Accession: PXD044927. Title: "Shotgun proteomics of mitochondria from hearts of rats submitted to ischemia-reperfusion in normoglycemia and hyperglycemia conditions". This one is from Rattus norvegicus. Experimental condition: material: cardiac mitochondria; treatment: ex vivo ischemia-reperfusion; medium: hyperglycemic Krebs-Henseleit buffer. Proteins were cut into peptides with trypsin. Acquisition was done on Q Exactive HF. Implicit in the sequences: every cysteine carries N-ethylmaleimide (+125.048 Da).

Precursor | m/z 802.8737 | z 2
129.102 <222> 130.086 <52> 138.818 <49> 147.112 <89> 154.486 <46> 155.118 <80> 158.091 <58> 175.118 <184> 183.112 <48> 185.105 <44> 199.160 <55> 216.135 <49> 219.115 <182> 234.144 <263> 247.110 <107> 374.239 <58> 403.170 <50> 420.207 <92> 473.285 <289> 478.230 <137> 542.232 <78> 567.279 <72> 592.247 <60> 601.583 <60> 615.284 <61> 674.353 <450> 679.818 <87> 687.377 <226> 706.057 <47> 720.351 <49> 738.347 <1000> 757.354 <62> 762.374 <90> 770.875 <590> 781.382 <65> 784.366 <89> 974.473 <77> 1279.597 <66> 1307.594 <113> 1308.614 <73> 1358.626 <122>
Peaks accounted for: parent-CH4SO^2 = 770.875, y2 = 234.144, y1-H2O = 129.102, a2 = 219.115, y12 = 1358.626, b12-CH4SO = 1307.594, b2 = 247.110, y4 = 420.207, y1 = 147.112, y12^2 = 679.818, y5 = 567.279, y1-NH3 = 130.086, y2-H2O = 216.135, y13-H2O^2 = 720.351, b2-CH4SO = 183.112
Shortlist: {"M(ox)VSGAYRQEFGESK": 0.90}
PTMs: oxidation on M1; Matched intensity: 38%; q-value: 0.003; Organism: Rattus norvegicus; Neutral mass: 1603.733 Da; Order taken from the database: M1-V2, S3-E9, G11-E12